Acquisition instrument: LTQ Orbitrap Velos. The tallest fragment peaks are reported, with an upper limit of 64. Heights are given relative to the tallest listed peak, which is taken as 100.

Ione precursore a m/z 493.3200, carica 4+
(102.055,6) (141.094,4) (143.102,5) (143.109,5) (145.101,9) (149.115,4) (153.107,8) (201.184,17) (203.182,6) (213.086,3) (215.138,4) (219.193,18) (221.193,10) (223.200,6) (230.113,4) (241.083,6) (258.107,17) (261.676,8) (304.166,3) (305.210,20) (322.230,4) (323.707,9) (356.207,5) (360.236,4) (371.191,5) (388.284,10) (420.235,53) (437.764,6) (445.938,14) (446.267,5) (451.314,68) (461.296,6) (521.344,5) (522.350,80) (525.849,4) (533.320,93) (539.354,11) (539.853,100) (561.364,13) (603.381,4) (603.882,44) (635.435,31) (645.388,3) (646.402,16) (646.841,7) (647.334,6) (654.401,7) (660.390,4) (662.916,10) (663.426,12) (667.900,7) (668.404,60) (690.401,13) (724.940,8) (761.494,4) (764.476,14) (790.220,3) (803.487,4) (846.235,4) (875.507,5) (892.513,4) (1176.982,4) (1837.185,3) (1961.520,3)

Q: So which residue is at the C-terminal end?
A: Lysine, i.e. K.

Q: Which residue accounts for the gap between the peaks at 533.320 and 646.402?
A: Gap of 113.082 observed, consistent with residue mass 113.084 for leucine or isoleucine (L/I).

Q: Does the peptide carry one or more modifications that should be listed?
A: Yes; an iTRAQ 8-plex tag on the N-terminus, an iTRAQ 8-plex tag on K4 and an iTRAQ 8-plex tag on K9.

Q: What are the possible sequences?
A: (+304.21)-DILK(+304.21)QELAK(+304.21)
Reliability: very likely
Lower-ranked matches: none

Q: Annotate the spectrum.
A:
102.055  imm. E
230.113  int QE-CO
258.107  int QE
261.676  y2 2+
305.210  whole tag
360.236  y7 4+
371.191  int QEL
420.235  b1
437.764  y5-H2O 2+
451.314  y1
522.350  y2
533.320  b2
539.853  b4 2+
561.364  int K(+304.21)Q
603.882  b5 2+
635.435  y3
646.402  b3
654.401  y6-NH3 2+
662.916  y6 2+
663.426  y6 2+ 13C
668.404  b6 2+
690.401  int K(+304.21)QE
724.940  b7 2+
764.476  y4
803.487  int LK(+304.21)QE
875.507  y5-NH3